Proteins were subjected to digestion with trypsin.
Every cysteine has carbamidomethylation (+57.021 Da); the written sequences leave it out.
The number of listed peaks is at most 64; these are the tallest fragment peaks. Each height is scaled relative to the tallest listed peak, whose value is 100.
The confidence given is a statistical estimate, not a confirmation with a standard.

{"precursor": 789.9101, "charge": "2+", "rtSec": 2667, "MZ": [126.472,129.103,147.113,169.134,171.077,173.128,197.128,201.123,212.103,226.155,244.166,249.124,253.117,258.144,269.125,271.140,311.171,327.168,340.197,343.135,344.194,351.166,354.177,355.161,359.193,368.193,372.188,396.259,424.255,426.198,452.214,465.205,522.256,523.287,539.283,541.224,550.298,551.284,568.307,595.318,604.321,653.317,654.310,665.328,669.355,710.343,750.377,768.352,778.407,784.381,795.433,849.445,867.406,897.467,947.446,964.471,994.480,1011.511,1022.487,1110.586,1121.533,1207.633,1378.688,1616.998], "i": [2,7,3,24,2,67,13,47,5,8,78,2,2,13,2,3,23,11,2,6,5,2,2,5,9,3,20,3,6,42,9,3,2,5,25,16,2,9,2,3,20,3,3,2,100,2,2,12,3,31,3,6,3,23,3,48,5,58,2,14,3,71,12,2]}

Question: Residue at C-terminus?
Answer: The residue is lysine (K).

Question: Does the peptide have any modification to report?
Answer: No, none.

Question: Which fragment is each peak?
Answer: 129.10 (y1-H2O) | 147.11 (y1) | 169.13 (int PV-CO) | 173.13 (a2) | 197.13 (int PV) | 201.12 (b2) | 212.10 (int NP) | 226.16 (y2-H2O) | 244.17 (y2) | 258.14 (b3) | 269.13 (int GNP) | 271.14 (int VGN) | 311.17 (int NPV) | 344.19 (a4) | 354.18 (b4-H2O) | 355.16 (b4-NH3) | 359.19 (y3) | 368.19 (int VGNP) | 372.19 (b4) | 424.26 (int PVNI) | 426.20 (int DPNV) | 452.21 (b5-NH3) | 539.28 (int PVNID) | 550.30 (b6-H2O) | 551.28 (b6-NH3) | 568.31 (b6) | 595.32 (y11-H2O(2+)) | 604.32 (y11(2+)) | 665.33 (b7-NH3) | 669.36 (y6) | 778.41 (b8-NH3) | 784.38 (y7) | 795.43 (b8) | 897.47 (y8) | 994.48 (y9-NH3) | 1011.51 (y9) | 1110.59 (y10) | 1207.63 (y11) | 1378.69 (y13)

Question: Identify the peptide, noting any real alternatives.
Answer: TVGNPVNIDPNVDPK
Confidence: 0.99

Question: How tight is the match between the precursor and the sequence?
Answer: By calculation the m/z is 789.9097, which means an error of +0.5 ppm.